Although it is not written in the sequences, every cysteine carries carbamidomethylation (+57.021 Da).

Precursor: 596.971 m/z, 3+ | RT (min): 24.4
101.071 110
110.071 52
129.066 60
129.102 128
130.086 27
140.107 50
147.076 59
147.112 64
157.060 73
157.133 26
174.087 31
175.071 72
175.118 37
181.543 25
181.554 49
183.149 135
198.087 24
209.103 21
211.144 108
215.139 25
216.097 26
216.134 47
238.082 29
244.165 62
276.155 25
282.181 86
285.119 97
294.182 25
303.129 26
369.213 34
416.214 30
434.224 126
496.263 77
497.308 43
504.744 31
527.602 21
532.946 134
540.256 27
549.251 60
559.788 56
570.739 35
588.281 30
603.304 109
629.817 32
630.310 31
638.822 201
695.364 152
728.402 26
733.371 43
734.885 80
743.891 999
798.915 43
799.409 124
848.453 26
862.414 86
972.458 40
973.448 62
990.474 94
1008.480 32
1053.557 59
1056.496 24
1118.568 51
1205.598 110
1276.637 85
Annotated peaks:
mz,ion
101.07,immonium Q
129.10,y1-H2O
130.09,y1-NH3
147.08,a2
147.11,y1
157.06,b2-H2O
175.07,b2
183.15,int PL-CO
198.09,int SQ-H2O
209.10,y4-NH3++
211.14,int PL
216.10,int SQ
216.13,int SK
276.16,y2
282.18,int PLA
285.12,b3-H2O
303.13,b3
369.21,int PLAS
416.21,y4-H2O
434.22,y4
496.26,y13+++
497.31,int PLASK
549.25,y5
559.79,y9++
603.30,y10++
629.82,y11-H2O++
630.31,y11-NH3++
638.82,y11++
695.36,y12++
733.37,y6
734.89,y13-H2O++
743.89,y13++
798.92,y14-H2O++
799.41,y14-NH3++
862.41,y7
972.46,y8-H2O
973.45,y8-NH3
990.47,y8
1118.57,y9
1205.60,y10
1276.64,y11
Sequence: SSQPLASKQEK[Propionyl]DGTEK (very likely)
Elemental formula: C74H125N21O30 | Backbone bonds with an ion: 13 of 15 | Neutral mass: 1787.891 Da | Stretches of unproven order: G13-T14

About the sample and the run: Organisms in this study: Escherichia coli and Homo sapiens. Recorded for this sample: strain: A549; material: cells; treatment: 4% formaldehyde fixation; dose: 1 mM labeling reagent; time: 30 min labeling; medium: Ham's F-12K with 10% FBS. The digesting enzyme was trypsin. Instrument: Orbitrap Eclipse, HCD.